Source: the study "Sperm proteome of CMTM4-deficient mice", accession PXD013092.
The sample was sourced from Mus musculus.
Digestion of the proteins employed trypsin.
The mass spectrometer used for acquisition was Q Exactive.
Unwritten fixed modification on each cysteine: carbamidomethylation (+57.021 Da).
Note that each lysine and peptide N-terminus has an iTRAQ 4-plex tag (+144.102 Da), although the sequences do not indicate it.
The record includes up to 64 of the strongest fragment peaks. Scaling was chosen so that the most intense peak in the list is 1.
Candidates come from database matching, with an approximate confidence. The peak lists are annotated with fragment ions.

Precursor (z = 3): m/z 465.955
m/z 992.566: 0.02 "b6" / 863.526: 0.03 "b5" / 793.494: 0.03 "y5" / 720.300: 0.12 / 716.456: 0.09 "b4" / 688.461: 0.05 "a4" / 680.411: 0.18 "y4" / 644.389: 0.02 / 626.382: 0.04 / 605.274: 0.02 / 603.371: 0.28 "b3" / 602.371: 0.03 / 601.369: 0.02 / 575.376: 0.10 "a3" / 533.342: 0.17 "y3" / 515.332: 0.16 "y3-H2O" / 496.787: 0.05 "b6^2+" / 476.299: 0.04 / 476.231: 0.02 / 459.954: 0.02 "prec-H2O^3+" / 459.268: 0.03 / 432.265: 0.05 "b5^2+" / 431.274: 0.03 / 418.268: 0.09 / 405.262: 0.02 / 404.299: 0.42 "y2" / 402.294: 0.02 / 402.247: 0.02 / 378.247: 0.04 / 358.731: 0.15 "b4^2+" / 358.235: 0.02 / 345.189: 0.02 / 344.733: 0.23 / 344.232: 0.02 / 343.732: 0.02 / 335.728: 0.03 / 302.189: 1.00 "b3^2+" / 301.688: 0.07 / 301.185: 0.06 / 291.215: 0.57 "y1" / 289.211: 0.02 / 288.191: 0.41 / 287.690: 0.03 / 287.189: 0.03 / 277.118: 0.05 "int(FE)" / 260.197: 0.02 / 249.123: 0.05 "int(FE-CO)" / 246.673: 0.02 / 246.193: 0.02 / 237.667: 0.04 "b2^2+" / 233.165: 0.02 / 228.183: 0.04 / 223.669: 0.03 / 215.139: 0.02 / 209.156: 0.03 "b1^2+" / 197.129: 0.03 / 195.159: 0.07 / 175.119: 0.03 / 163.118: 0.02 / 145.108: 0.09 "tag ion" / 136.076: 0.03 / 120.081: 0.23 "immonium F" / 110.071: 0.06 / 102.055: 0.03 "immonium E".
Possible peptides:
1. KGEIFELK 99%
Chemical formula: C57[13C]9H110N13[15N]3O16; Calculated mass: 1394.8499 Da; Matched intensity: 67%; Neutral mass: 1394.843 Da; Order not fixed by the main ion series: none